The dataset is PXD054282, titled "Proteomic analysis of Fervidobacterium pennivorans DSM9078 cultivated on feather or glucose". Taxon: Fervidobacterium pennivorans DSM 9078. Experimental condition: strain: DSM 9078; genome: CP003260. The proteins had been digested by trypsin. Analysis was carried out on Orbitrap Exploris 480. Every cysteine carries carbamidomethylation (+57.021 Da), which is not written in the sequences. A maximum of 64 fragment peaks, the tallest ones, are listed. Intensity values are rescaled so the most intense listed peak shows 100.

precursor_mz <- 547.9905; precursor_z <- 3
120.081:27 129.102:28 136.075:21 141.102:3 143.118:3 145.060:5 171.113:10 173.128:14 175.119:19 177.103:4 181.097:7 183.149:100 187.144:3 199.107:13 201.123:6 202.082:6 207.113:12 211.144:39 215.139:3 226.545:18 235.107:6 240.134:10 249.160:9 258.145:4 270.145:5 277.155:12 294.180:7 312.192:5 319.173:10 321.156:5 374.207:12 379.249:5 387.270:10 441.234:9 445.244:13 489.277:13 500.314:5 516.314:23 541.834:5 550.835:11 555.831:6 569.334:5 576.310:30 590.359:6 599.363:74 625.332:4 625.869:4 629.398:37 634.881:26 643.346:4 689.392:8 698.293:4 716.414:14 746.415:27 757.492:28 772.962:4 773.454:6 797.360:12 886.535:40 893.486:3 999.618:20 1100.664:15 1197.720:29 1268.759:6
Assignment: PLYAPTIEKIEVLR [0.99]
Molecular formula: C77H128N18O21
Calculated mass: 1640.9501 Da
Intensity explained: 74%
From protein: Large ribosomal subunit protein bL19 (rplS, H9UBZ5)
Protein positions: 77-90
Protein's organism: Fervidobacterium pennivorans
Ions assigned: 136.075 is immonium Y; 171.113 is int PT-CO; 175.119 is y1; 181.097 is int PT-H2O; 183.149 is a2; 187.144 is int TI-CO; 199.107 is int PT; 207.113 is int YA-CO; 211.144 is b2; 215.139 is int TI; 235.107 is int YA; 240.134 is int EK-H2O; 249.160 is int LY-CO; 258.145 is int EK; 270.145 is int APT; 277.155 is int LY; 294.180 is int PTI-H2O; 312.192 is int PTI; 374.207 is b3; 379.249 is y6(2+); 387.270 is y3; 441.234 is int PTIE; 445.244 is b4; 500.314 is y8(2+); 516.314 is y4; 541.834 is y9-H2O(2+); 550.835 is y9(2+); 590.359 is y10-H2O(2+); 599.363 is y10(2+); 625.332 is b6-H2O; 629.398 is y5; 634.881 is y11(2+); 643.346 is b6; 716.414 is y12(2+); 757.492 is y6; 772.962 is y13(2+); 886.535 is y7; 999.618 is y8; 1100.664 is y9; 1197.720 is y10; 1268.759 is y11